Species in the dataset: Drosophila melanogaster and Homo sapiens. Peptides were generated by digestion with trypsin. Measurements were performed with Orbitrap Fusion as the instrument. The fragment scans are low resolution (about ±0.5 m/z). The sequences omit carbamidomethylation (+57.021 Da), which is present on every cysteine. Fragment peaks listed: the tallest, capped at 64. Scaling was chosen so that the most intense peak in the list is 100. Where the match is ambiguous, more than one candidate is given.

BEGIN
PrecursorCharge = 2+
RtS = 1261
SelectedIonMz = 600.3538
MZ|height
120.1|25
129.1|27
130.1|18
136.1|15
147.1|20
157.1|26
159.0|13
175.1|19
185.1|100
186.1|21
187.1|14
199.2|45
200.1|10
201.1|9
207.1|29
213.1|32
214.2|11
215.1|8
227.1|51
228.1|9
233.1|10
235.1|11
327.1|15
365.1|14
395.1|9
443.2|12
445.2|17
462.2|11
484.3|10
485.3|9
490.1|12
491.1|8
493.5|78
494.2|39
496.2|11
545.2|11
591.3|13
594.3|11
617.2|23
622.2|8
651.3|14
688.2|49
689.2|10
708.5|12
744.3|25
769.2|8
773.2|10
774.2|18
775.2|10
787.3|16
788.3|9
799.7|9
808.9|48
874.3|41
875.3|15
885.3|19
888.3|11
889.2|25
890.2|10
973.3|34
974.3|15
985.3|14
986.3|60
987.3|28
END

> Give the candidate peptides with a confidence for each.
LLVSVAGDGQLK
Confidence: very strong

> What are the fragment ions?
y1	147.1
a2	199.2
b2	227.1
b4-H2O	395.1
y4	445.2
a5	484.3
b5-H2O	494.2
p-H2O^2	591.3
y6	617.2
b7-H2O	622.2
y7	688.2
y7+i	689.2
y8-H2O	769.2
y8	787.3
y8+i	788.3
y9	874.3
y9+i	875.3
y10	973.3
y10+i	974.3

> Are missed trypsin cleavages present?
Zero missed sites.

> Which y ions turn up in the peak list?
y1, y4, y6, y7, y8, y9 and y10.